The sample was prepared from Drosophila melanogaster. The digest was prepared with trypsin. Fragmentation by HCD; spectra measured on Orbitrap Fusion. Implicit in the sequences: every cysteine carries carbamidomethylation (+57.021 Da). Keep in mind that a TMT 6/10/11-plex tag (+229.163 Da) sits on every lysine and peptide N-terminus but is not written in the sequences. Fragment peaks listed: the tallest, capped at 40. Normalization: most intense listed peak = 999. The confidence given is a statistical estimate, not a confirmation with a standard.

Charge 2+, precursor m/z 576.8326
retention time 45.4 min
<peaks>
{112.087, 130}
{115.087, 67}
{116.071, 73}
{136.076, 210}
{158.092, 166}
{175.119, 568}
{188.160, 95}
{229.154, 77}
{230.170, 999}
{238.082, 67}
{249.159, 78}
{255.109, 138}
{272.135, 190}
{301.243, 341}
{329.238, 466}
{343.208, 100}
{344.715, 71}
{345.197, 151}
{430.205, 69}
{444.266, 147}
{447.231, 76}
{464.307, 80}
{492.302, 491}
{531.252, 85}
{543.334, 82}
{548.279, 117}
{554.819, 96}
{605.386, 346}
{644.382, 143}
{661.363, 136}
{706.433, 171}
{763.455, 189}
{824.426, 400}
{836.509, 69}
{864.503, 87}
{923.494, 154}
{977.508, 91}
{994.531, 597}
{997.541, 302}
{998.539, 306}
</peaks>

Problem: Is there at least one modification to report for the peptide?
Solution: No modifications to list.

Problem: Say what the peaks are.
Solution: 175.119 y1, 447.231 y4, 548.279 y5, 661.363 y6, 824.426 y7, 329.238 b1, 492.302 b2, 605.386 b3, 706.433 b4, 763.455 b5, 864.503 b6, 158.092 y1-NH3, 272.135 y2-NH3, 430.205 y4-NH3, 531.252 y5-NH3, 301.243 a1, 464.307 a2, 836.509 a6, 112.087 imm. R-NH3, 136.076 imm. Y, 230.170 tag ion

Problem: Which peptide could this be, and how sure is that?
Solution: VYLTGTNR
Assignment confidence: high
Other possibilities: nothing close

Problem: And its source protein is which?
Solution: Protein argonaute-2 (AGO2, Q9VUQ5), residues 1181 to 1188; number of other genes with the same peptide: 1.